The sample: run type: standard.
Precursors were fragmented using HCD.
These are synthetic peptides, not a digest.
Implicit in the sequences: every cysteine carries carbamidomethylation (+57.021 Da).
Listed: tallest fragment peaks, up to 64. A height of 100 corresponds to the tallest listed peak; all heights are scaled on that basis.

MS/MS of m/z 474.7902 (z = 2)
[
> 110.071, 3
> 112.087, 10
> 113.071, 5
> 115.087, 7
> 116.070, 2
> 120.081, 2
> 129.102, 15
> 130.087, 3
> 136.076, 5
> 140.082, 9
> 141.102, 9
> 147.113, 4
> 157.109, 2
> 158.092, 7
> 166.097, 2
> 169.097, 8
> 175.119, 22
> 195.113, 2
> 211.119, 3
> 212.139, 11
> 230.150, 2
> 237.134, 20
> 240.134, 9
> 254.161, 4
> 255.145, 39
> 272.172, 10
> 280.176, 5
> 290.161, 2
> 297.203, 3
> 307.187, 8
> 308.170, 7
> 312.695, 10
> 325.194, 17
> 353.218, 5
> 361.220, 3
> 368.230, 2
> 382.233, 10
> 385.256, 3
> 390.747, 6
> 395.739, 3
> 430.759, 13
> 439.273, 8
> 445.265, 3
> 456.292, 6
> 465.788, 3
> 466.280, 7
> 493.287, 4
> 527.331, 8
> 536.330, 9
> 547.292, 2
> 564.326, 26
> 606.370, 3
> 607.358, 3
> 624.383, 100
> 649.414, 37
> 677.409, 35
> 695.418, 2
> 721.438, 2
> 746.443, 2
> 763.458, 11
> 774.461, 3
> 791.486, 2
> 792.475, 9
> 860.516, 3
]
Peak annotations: 624.383 y6, 255.145 y2-NH3, 649.414 a7, 677.409 b7, 564.326 b6, 175.119 y1, 325.194 b3, 430.759 y8-NH3++, 763.458 y7-NH3, 112.087 imm(R-NH3), 272.172 y2, 312.695 y6++, 382.233 y7-NH3++, 240.134 int PAA, 536.330 a6, 141.102 a2, 307.187 b3-H2O, 169.097 b2, 527.331 y5, 439.273 y8++, 308.170 b3-NH3, 466.280 parent-NH3++, 158.092 y1-NH3, 390.747 y7++, 456.292 y4, 353.218 int PAAL, 254.161 y2-H2O, 493.287 b5, 465.788 parent-H2O++, 774.461 b8, 606.370 int PRPAAL, 297.203 a3, 607.358 y6-NH3, 385.256 y3, 860.516 y8-NH3, 157.109 y1-H2O, 368.230 y3-NH3
Best hit: APRPAALPR, 99%
Modifications: none
Matched intensity: 78%
Precursor neutral mass: 947.566 Da